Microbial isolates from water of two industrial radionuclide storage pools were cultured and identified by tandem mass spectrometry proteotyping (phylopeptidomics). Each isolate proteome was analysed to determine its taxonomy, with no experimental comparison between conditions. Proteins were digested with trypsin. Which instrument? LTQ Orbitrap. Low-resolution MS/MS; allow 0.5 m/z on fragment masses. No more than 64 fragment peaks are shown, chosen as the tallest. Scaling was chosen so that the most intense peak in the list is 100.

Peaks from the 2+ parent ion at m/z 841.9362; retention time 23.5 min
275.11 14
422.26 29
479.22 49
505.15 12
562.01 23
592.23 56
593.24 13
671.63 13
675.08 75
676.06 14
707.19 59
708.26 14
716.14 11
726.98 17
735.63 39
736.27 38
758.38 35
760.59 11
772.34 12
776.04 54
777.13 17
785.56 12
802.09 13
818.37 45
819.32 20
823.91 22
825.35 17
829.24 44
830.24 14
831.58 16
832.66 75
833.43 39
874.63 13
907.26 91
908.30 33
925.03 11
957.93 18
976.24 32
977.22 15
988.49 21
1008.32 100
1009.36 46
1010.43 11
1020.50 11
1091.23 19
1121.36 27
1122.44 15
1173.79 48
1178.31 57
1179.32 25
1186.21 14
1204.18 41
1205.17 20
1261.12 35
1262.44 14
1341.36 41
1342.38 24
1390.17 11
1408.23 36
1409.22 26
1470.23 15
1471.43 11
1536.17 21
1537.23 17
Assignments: y3 +GAK = 275.11, y4 +F = 422.26, y5 +G = 479.22, y6 +L = 592.23, y7 +D = 707.19, y9 +AE = 907.26, y10 +T = 1008.32, y11 +L = 1121.36, y12 +G = 1178.31, y13 +Y = 1341.36, y14 2+ +E = 735.63, y15 2+ +V = 785.56, b4 = 505.15, b5 +G = 562.01, b6 +L = 675.08, b7 +T = 776.04, b9 +AE = 976.24, b10 +D = 1091.23, b11 +L = 1204.18, b13 +GF = 1408.23, b8-H2O = 829.24, p-H2O 2+ = 832.66, y6 13C = 593.24, b6 13C = 676.06, y7 13C = 708.26, b7 13C = 777.13, b8-H2O 13C = 830.24, y9 13C = 908.30, b9 13C = 977.22, y10 13C = 1009.36, y11 13C = 1122.44, y12 13C = 1179.32, b11 13C = 1205.17, y13 13C = 1342.38, b13 13C = 1409.22
Putative IDs:
  IVEYGLTAEDLGFGAK (confidence 0.99)
Molecular formula: C77H119N17O25 | Precursor mass error: +0.9 ppm | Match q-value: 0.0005 | Neutral mass: 1681.858 Da